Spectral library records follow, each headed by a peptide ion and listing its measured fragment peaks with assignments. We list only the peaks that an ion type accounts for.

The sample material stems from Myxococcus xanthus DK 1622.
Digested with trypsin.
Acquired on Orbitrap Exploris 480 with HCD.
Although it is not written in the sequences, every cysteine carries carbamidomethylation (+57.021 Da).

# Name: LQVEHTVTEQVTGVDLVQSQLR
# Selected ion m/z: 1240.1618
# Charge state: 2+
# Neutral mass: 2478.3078
> (2010.0709, 0.06) (y18)
> (1872.9894, 0.34) (y17)
> (1848.9961, 0.11) (b17)
> (1771.9719, 0.26) (y16)
> (1672.8861, 0.52) (y15)
> (1636.8290, 0.16) (b15)
> (1571.8480, 0.17) (y14)
> (1522.8026, 0.17) (b14 isotope)
> (1521.7955, 0.14) (b14)
> (1442.7906, 0.27) (y13)
> (1365.7065, 0.13) (b12)
> (1314.7335, 0.24) (y12)
> (1264.6588, 0.31) (b11)
> (1231.6581, 1.00) (precursor-NH3++)
> (1231.1685, 0.45) (precursor-H2O++)
> (1215.6642, 0.47) (y11)
> (1183.6259, 0.04) (y21++)
> (1165.5916, 0.23) (b10)
> (1120.0953, 0.17) (y20++ isotope)
> (1119.5940, 0.10) (y20++)
> (1114.6200, 0.30) (y10)
> (1070.0695, 0.08) (y19++)
> (1057.6118, 0.06) (y9)
> (1037.5297, 0.25) (b9)
> (1019.5185, 0.05) (b9-H2O)
> (1005.5279, 0.23) (y18++)
> (996.5280, 0.07) (y18-H2O++)
> (958.5374, 0.25) (y8)
> (908.4785, 0.12) (b8)
> (843.5039, 0.29) (y7)
> (807.4332, 0.31) (b7)
> (790.4222, 0.10) (b7-NH3)
> (789.4290, 0.20) (b7-H2O)
> (730.4296, 0.09) (y6)
> (708.3635, 0.34) (b6)
> (690.3535, 0.09) (b6-H2O)
> (631.3571, 0.26) (y5)
> (607.3182, 0.28) (b5)
> (579.3297, 0.11) (a5)
> (503.2923, 0.13) (y4)
> (470.2596, 0.05) (b4)
Estimated confidence: 99%

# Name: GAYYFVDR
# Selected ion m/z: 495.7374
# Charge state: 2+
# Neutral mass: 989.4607
> (862.4116, 0.27) (y6)
> (699.3473, 0.92) (y5)
> (536.2836, 1.00) (y4)
> (486.7318, 0.07) (precursor-H2O++)
> (389.2155, 0.23) (y3)
> (292.1299, 0.19) (b3)
> (290.1461, 0.07) (y2)
> (273.1197, 0.06) (y2-NH3)
Estimated confidence: 99%

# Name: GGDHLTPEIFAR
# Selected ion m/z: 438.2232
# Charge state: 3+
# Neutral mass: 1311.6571
> (920.4457, 0.03) (b9)
> (807.3638, 0.37) (b8)
> (789.3568, 0.04) (b8-H2O)
> (732.4064, 0.14) (y6)
> (714.3918, 0.02) (y6-H2O)
> (635.3525, 0.22) (y5)
> (617.3401, 0.19) (y5-H2O)
> (581.2681, 0.57) (b6)
> (563.2562, 0.19) (b6-H2O)
> (553.2766, 0.06) (a6)
> (506.3089, 0.69) (y4)
> (489.2875, 0.03) (y4-NH3)
> (480.2195, 0.23) (b5)
> (452.2267, 0.10) (a5)
> (404.1860, 0.07) (b8++)
> (395.1787, 0.04) (b8-H2O++)
> (393.2248, 1.00) (y3)
> (376.1998, 0.08) (y3-NH3)
> (367.1373, 0.11) (b4)
> (366.7061, 0.21) (y6++)
> (358.1959, 0.07) (y6-NH3++)
> (357.7007, 0.14) (y6-H2O++)
> (339.6647, 0.21) (b7++)
> (339.1422, 0.07) (a4)
> (330.6595, 0.13) (b7-H2O++)
> (291.1381, 0.03) (b6++)
> (253.6584, 0.05) (y4++)
> (253.0934, 0.02) (internal DH)
Estimated confidence: 90%